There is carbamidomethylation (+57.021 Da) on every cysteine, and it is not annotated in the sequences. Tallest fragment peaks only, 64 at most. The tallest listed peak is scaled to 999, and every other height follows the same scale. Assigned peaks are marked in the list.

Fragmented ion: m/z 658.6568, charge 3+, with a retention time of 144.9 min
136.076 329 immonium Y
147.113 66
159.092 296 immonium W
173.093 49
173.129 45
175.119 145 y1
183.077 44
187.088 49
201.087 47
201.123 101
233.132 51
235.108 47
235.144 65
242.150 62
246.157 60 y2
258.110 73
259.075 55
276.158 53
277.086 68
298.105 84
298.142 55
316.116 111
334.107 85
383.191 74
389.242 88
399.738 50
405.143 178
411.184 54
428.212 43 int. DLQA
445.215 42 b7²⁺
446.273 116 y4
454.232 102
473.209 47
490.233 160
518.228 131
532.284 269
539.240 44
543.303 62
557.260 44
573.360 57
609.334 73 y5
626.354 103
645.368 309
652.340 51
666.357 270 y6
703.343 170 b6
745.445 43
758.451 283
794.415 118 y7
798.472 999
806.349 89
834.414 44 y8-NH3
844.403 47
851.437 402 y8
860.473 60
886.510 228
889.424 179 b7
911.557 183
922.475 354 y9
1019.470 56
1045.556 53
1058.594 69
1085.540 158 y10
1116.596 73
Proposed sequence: M(+15.99)KDLQAWYAGQGYSLAR
Posterior probability: 99%
Runners-up: n/a
PTMs: oxidation on M1
Elemental formula: C88H132N24O26S
Calculated mass: 1972.9465 Da
Mass error: +1.0 ppm
Explained intensity: 35%
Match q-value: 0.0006
Residues the ladder does not order: M1-A6, S14-L15
Probable second peptide in the scan: AGEM(+15.99)LPQALLEK (2+, m/z 658.35): y1 147.11, b3 258.11, y2 276.16, y3 389.24, b4 405.14, b5 518.23, y5 573.36, y7 798.47, y8 911.56, y9 1058.59

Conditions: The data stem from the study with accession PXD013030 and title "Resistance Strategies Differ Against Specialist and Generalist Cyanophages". Recorded for this sample: organism: Synechococcus; treatment: cyanophage infection. The digesting enzyme was trypsin. For these measurements the instrument was Q Exactive and fragmentation was done by HCD.